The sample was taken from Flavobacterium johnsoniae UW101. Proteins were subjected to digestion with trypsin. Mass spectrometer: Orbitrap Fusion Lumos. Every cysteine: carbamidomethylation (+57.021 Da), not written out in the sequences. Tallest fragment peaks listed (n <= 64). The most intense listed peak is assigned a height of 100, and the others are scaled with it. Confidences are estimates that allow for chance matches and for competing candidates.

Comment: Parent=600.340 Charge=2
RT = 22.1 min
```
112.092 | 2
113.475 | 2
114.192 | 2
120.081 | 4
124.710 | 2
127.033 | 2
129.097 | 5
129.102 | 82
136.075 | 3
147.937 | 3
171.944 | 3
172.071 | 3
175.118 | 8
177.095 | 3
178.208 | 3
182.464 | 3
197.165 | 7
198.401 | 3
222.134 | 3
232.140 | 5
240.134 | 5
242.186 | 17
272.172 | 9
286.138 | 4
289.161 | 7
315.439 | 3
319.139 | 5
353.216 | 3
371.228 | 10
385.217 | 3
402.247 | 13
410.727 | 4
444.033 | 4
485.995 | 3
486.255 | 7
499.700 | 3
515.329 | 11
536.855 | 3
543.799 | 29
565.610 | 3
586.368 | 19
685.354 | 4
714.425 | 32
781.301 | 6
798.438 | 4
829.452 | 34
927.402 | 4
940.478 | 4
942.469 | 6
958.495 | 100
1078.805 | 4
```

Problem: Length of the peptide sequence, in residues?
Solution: It contains 10 residues.

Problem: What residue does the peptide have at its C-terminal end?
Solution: Arginine, i.e. R.

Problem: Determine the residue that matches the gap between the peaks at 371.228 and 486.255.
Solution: That is a gap of 115.027, so it matches aspartate (D) (residue mass 115.027).

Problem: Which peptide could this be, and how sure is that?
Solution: {"LKEDQAIINR": "near certain"}

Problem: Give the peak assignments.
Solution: 175.118 -> y(1), 242.186 -> b(2), 289.161 -> y(2), 353.216 -> b(3)-H2O, 371.228 -> b(3), 385.217 -> y(3)-NH3, 402.247 -> y(3), 486.255 -> b(4), 515.329 -> y(4), 543.799 -> y(9) 2+, 586.368 -> y(5), 685.354 -> b(6), 714.425 -> y(6), 798.438 -> b(7), 829.452 -> y(7), 940.478 -> y(8)-H2O, 958.495 -> y(8)

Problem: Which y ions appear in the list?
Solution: y1, y2, y3, y4, y5, y6, y7, y8 and y9.

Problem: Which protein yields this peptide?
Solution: Dihydroorotate dehydrogenase (quinone) (pyrD, A5FHT2), residues 108 to 117.